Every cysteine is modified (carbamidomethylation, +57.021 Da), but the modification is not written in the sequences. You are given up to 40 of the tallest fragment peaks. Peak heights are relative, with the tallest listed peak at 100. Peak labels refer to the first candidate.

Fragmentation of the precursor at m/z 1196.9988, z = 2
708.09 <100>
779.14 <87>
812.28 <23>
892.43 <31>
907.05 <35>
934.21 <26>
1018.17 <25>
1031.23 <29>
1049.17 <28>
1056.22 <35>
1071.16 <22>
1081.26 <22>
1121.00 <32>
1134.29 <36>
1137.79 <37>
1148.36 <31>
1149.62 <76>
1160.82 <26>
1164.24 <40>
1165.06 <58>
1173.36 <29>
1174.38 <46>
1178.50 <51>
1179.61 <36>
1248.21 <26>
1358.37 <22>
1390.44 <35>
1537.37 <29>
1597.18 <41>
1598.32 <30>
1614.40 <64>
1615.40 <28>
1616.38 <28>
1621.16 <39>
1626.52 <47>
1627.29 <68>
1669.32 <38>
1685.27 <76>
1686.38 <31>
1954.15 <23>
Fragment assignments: y6 at 708.09, y7 +A at 779.14, y8 +I at 892.43, y12 at 1390.44, y13 +M[Oxidation] at 1537.37, b13 at 1614.40, b13 13C at 1615.40
Best hit: FFGM[Oxidation]DNQM[Oxidation]GDYYIAPAFMDK
Probability: 0.90
Calculated monoisotopic mass: 2391.9850 Da; Species: Ceratopteris richardii; Observed mass: 2391.983 Da; Stretches of unproven order: F1-Q7, G9-Y12, P15-K20

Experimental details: The sample was taken from Ceratopteris richardii. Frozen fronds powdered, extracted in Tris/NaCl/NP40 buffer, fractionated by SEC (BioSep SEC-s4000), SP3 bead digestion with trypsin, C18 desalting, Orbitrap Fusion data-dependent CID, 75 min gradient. Sample conditions: run type: fraction series; material: frond extract; extract: native extract, size exclusion chromatography. The peptides result from digestion with trypsin. Instrument: Orbitrap Fusion. Fragments were measured at unit resolution, so match them within 0.5 m/z.